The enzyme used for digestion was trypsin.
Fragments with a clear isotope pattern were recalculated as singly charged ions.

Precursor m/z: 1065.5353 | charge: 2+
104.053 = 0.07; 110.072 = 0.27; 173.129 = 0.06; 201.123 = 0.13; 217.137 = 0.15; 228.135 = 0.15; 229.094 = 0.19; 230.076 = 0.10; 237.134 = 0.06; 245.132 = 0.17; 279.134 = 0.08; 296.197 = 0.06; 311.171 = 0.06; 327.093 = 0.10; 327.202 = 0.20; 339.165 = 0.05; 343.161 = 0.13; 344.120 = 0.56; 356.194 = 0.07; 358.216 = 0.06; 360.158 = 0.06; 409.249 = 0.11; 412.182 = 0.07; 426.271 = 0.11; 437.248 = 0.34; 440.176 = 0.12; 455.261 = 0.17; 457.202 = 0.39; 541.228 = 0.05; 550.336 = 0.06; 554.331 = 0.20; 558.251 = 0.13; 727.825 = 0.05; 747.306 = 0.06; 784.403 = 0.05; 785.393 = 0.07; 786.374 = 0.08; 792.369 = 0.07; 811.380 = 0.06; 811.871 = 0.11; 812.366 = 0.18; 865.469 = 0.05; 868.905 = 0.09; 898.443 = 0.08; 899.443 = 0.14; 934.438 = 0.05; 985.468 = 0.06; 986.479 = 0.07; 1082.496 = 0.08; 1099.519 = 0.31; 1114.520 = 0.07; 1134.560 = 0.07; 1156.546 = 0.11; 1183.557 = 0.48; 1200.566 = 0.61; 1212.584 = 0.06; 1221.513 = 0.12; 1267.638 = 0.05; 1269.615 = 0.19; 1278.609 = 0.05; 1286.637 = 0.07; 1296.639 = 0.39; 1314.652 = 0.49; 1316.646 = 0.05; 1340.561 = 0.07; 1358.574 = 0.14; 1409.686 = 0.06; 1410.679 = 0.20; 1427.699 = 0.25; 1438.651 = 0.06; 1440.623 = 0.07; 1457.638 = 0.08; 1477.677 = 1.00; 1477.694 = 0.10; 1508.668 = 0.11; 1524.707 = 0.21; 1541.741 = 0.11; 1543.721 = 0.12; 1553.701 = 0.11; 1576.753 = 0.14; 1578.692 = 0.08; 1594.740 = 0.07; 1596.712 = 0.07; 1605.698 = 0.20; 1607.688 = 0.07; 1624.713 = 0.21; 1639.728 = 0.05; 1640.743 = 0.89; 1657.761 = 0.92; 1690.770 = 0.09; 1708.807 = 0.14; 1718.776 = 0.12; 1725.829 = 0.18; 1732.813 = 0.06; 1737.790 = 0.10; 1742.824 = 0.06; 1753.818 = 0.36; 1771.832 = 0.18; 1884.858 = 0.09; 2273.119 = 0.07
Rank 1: VVQAGVVPMDTAAVC(cam)SEIQR
Probability correct: 90%
Mods: carbamidomethylation on C15
Calculated mass: 2129.0609 Da
Mass error: -2.3 ppm
Intensity explained: 14%
Bonds covered: 6 of 19
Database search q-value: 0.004
Order not shown by the fragments: V1-Q3, A4-G5, P8-D10, T11-V14, C15-R20
Marked peaks: 104.053 -> imm. M | 327.202 -> b3 | 437.248 -> b5-H2O | 455.261 -> b5 | 554.331 -> b6 | 792.369 -> y6 | 1134.560 -> y10 | 1477.677 -> y13 | 1576.753 -> y14